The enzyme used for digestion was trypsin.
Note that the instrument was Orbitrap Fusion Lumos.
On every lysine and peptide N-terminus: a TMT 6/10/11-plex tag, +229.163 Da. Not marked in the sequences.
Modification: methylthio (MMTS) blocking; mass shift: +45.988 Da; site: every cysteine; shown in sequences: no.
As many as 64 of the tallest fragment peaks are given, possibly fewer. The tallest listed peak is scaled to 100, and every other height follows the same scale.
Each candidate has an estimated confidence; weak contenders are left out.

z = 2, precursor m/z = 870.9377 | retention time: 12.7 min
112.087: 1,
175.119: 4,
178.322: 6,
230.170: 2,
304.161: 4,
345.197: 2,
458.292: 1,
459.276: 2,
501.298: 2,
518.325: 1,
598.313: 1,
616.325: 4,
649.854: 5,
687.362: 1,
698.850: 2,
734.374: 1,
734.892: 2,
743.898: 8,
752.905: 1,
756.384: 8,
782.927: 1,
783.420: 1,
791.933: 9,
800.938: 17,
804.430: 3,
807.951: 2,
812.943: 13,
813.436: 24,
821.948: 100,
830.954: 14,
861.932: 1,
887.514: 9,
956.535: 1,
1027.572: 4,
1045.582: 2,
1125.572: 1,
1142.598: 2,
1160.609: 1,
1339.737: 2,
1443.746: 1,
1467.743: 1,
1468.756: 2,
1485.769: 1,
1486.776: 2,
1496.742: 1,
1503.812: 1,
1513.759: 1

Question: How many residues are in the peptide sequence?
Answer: Residues: 10.

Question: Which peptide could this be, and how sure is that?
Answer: DRDAS[Phospho]PKEER
Assignment confidence: confident

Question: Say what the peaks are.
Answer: 112.087 -> imm(R-NH3) | 175.119 -> y1 | 230.170 -> whole tag | 304.161 -> y2 | 345.197 -> b1 | 501.298 -> b2 | 598.313 -> b3-H2O | 616.325 -> b3 | 649.854 -> y9-H3PO4^2 | 687.362 -> b4 | 734.892 -> b9-H3PO4^2 | 756.384 -> b5-H3PO4 | 821.948 -> prec-H3PO4^2 | 861.932 -> prec-H2O^2 | 887.514 -> y5 | 956.535 -> y6-H3PO4 | 1027.572 -> y7-H3PO4 | 1142.598 -> y8-H3PO4 | 1339.737 -> b8-H3PO4

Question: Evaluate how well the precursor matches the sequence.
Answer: The calculated m/z is 870.9377, so the error is 0.0 ppm.

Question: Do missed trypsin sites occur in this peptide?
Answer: 2, located after R2 and K7.

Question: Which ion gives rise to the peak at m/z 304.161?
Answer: The peak at m/z 304.161 belongs to y2, i.e. the last 2 residues (ER), charge 1+.

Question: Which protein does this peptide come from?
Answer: Probable ATP-dependent RNA helicase DDX23 (Ddx23, D3Z0M9), residues 10 to 19.